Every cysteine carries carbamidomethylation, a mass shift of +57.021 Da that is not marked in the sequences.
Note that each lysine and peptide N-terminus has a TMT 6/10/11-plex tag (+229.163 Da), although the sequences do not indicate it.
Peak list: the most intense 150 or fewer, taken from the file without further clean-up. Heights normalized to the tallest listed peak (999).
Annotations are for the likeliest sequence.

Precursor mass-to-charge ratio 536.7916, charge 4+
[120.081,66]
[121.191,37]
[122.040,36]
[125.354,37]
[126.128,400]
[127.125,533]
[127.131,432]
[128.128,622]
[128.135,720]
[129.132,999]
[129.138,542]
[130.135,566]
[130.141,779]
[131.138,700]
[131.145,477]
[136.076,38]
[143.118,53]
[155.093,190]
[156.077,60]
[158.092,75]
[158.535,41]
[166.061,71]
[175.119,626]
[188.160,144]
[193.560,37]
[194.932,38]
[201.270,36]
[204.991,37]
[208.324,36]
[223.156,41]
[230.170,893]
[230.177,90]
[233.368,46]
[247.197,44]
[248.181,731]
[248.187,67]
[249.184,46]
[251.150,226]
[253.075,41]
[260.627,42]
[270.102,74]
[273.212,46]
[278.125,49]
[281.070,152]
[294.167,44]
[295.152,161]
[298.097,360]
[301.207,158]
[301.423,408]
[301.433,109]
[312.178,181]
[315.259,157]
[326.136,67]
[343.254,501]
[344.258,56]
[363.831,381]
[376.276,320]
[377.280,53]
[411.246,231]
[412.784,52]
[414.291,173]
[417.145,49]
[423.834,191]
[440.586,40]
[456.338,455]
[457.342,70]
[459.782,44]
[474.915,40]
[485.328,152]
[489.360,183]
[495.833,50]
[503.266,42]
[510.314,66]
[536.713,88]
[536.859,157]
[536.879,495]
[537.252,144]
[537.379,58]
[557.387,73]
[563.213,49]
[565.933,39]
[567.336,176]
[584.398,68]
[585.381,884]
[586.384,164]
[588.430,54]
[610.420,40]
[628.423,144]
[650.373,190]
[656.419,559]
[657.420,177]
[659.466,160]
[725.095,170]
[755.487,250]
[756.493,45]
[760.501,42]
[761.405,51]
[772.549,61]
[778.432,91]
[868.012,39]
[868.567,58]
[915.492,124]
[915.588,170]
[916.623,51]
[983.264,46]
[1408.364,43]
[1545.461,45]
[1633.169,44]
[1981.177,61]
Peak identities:
  175.119 y1 +R
  312.178 y2 +H
  411.246 y3 +V
  510.314 y4 +V
  567.336 y5 +G
  343.254 b1 +I
  456.338 b2 +L
  585.381 b3 +E
  656.419 b4 +A
  755.487 b5 +V
  868.567 b6 +L
  158.092 y1-NH3
  294.167 y2-H2O
  295.152 y2-NH3
  650.373 y6-CH4SO
  778.432 y7-CH4SO
  915.492 y8-CH4SO
  315.259 a1
  557.387 a3
  628.423 a4
  563.213 int(HCHQ)
  230.170 tag ion
  126.128 reporter ion
  127.125 reporter ion
  127.131 reporter ion
  128.128 reporter ion
  128.135 reporter ion
  129.132 reporter ion
  129.138 reporter ion
  130.135 reporter ion
  130.141 reporter ion
  131.138 reporter ion
  131.145 reporter ion
  344.258 b1 iso1
  457.342 b2 iso1
  586.384 b3 iso1
  657.420 b4 iso1
  756.493 b5 iso1
Peptide: ILEAVLHCHQM[+15.9949]GVVHR, probable, 95%
Mods: oxidation on M11
Elemental formula: C90[13C]4H155N28[15N]O24S2
Calculated monoisotopic mass: 2143.1346 Da
Error: +1.3 ppm
Share of listed intensity explained: 63%
Peptide ends: one end was not made by the enzyme
Stretches of unproven order: H7-M11

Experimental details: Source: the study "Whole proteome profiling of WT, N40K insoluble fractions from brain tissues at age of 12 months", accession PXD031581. The sample was prepared from Mus musculus. The sample: run type: fraction series; material: hippocampus; time: 12 months of age; extract: RIPA-insoluble fraction (8 M urea, 2% SDS); tmt mix: wild type and N40K transgenic; fraction: 32. Digest: trypsin. MS instrument: Q Exactive HF | fragmentation: HCD.